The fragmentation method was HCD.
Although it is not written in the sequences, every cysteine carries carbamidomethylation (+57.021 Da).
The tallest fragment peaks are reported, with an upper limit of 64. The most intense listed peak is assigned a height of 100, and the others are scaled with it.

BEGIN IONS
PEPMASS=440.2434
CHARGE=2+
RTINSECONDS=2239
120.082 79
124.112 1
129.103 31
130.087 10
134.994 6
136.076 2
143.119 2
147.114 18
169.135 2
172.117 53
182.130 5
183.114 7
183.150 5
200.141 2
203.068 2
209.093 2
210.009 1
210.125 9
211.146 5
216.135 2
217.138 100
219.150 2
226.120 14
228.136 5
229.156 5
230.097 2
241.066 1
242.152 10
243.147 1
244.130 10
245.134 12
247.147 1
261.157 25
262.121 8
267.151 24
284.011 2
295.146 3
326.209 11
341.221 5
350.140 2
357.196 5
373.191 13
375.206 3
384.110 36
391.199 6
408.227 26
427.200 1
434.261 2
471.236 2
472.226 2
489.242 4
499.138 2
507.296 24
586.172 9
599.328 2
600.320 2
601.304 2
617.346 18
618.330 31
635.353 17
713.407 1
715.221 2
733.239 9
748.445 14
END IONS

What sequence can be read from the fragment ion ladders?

The 2+ precursor at m/z 440.2434 corresponds to a neutral mass of 878.472 Da.

y ions in order from the C-terminus, measured from water plus a proton (19.018):
y1 147.114: +128.096 = K
y2 261.157: +114.043 = N
y3 408.227: +147.070 = F
y4 507.296: +99.069 = V
y5 635.353: +128.057 = Q
y6 748.445: +113.092 = L/I
End of the y ladder to MH+: 131.03 = M

Reading from the N-terminal end, the b series starts at a proton (1.007):
b2 245.134: +244.127 = a gap, perhaps F + P, or L/I + M
b3 373.191: +128.057 = Q

matched_peptide = MLQVFNK; calculated_mass = 878.468 Da. The mass differences alone cannot distinguish L from I.

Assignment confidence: very strong, 99%
Marked peaks: F immonium 120.082 | y1-H2O 129.103 | y1-NH3 130.087 | y1 147.114 | internal QV-CO 200.141 | a2 217.138 | internal VF-CO 219.150 | internal QV 228.136 | internal LQ 242.152 | y2-H2O 243.147 | y2-NH3 244.130 | b2 245.134 | internal VF 247.147 | y2 261.157 | internal FN 262.121 | internal LQV 341.221 | b3 373.191 | internal QVF 375.206 | y3-NH3 391.199 | y3 408.227 | y4 507.296 | y5-NH3 618.330 | y5 635.353 | y6 748.445